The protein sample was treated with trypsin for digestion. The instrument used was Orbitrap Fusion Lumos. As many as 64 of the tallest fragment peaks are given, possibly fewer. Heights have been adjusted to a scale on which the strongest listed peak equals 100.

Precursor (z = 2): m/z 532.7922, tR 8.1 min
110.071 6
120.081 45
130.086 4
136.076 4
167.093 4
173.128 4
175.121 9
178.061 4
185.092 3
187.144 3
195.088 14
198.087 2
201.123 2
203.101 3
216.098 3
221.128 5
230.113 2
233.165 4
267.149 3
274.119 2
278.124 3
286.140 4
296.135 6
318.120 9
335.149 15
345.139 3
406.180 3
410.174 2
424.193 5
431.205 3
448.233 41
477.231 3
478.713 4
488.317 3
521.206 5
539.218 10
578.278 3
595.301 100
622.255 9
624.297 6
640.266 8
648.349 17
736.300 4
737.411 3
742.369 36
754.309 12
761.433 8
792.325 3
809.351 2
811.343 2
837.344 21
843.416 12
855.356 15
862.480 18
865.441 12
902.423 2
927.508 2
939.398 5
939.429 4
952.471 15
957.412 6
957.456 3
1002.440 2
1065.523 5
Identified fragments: 175.121 = y1 +R, 488.317 = y4 +TLV, 648.349 = y5 +C(cam), 761.433 = y6 +I, 862.480 = y7 +T, 203.101 = b2 +TT, 185.092 = b2-H2O, 286.140 = b3-H2O
Top hit: TTTIC(cam)TLVR
Match confidence: fairly confident
Modified residues: carbamidomethylation on C5 | Elemental formula: C44H81N13O15S | Theoretical neutral mass: 1063.5696 Da | Mass error: +0.3 ppm | Share of listed intensity explained: 11% | Cleavages seen: 5 of 8 | Order not shown by the fragments: T6-V8